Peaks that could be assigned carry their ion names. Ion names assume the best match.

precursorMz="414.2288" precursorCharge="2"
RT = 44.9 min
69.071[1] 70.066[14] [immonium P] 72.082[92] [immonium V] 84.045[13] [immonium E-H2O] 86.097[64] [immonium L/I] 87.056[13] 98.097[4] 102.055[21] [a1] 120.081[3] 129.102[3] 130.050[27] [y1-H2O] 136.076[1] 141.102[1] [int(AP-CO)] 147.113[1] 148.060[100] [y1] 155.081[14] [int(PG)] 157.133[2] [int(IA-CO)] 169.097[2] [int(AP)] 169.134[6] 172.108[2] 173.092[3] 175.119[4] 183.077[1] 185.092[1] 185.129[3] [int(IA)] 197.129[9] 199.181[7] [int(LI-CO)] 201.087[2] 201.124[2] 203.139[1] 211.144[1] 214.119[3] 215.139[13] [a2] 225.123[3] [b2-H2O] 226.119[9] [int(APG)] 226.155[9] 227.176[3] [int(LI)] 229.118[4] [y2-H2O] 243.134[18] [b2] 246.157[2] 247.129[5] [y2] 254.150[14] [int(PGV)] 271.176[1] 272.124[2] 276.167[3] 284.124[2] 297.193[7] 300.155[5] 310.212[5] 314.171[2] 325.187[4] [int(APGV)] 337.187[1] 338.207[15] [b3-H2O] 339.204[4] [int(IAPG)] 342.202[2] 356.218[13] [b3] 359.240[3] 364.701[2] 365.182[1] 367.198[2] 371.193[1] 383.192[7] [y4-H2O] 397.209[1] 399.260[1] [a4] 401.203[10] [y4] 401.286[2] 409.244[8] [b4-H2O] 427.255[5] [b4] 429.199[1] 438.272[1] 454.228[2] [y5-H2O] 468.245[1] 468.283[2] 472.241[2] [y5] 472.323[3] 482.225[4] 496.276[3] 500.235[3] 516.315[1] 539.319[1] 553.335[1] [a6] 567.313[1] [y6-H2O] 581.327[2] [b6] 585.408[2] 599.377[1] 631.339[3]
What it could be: {"ELIAPGVE": "98%"}
Modifications: none | Cleavages seen: 5 of 7 | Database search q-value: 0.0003 | Protein: ATP-dependent Clp protease regulatory subunit (clpC, Q55662) | Position in protein: 814-821 | Order taken from the database: E1-L2, P5-G6

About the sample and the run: The sample was prepared from Synechocystis sp. PCC 6803 substr. GT-I. Sample conditions: strain: PCC 6803 substrain GT-I; material: cells; medium: BG-11; setting: turbidostat photobioreactor, artificial day-night light regime, 7% CO2. Proteins were digested with trypsin. Mass spectrometer: Q Exactive HF. Fragmentation method: HCD.